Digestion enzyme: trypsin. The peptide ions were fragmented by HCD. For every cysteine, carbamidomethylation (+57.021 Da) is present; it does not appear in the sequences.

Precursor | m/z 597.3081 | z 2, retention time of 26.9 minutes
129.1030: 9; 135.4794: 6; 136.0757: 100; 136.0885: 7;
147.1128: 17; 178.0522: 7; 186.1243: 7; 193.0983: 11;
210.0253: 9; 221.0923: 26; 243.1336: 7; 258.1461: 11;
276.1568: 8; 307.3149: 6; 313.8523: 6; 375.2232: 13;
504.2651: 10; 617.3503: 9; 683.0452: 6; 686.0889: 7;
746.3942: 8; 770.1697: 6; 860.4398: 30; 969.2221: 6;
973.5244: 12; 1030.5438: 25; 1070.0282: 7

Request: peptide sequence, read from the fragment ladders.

Precursor record: m/z 597.3081 | charge 2+ | neutral mass 1192.602 Da.

Starting from water plus a proton (19.018), the y series reads from the C-terminus:
y1 147.1128: +128.0950 = K
y2 276.1568: +129.0440 = E
y3 375.2232: +99.0664 = V
y4 504.2651: +129.0419 = E
y5 617.3503: +113.0852 = L/I
y6 746.3942: +129.0439 = E
y7 860.4398: +114.0456 = N
y8 973.5244: +113.0846 = L/I
y9 1030.5438: +57.0194 = G
Spacing between the final y ion and MH+: 163.07 = Y

The sequence assigned to this spectrum is YGLNELEVEK, and its computed mass is 1192.598 Da. The steps do not tell L from I, so the letters chosen there are not shown by the ladders.

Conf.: confident
Peaks accounted for:
129.1030: y1-18
136.0757: Imm-Y
147.1128: y1
193.0983: a2
221.0923: b2
243.1336: internal EL
258.1461: y2-18
276.1568: y2
375.2232: y3
504.2651: y4
617.3503: y5
746.3942: y6
860.4398: y7
973.5244: y8
1030.5438: y9